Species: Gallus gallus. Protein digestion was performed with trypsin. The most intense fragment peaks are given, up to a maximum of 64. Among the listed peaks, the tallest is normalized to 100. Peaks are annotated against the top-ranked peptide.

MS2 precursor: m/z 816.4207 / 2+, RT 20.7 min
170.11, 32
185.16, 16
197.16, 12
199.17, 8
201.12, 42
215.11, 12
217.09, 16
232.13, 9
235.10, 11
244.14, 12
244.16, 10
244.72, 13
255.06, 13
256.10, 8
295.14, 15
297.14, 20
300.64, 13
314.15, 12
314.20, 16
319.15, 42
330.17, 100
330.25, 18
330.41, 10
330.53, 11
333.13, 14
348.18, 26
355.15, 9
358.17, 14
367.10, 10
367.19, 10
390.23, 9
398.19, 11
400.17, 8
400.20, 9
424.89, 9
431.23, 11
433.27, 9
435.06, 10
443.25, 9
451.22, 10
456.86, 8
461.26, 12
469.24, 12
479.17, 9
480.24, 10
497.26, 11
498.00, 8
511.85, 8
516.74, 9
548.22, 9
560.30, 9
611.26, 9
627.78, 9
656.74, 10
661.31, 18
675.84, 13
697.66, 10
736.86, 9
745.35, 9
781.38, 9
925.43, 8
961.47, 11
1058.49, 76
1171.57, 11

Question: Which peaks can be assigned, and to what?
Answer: 232.13 -> y_2 +GR, 661.31 -> y_6, 1058.49 -> y_10, 1171.57 -> y_11 +L, 235.10 -> b_2 +FS, 348.18 -> b_3 +L, 461.26 -> b_4 +L, 215.11 -> y_2-NH3, 217.09 -> b_2-H2O, 330.17 -> b_3-H2O, 443.25 -> b_4-H2O, 433.27 -> a_4, 314.20 -> int. SLL, 398.19 -> int. PSNV, 400.20 -> int. SNVV, 497.26 -> int. PSNVV

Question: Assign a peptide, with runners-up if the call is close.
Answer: FSLLLPSNVVQDSGR - high

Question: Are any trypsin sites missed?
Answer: No site was missed.

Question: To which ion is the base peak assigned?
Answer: The peak at m/z 330.17 comes from b_3-H2O, that is, the first 3 residues (FSL), charge 1+ after loss of water.

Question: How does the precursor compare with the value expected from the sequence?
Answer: The theoretical value, m/z 816.4412, yields a relative error of -25.1 ppm.

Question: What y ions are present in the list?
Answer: y2, y6, y10 and y11.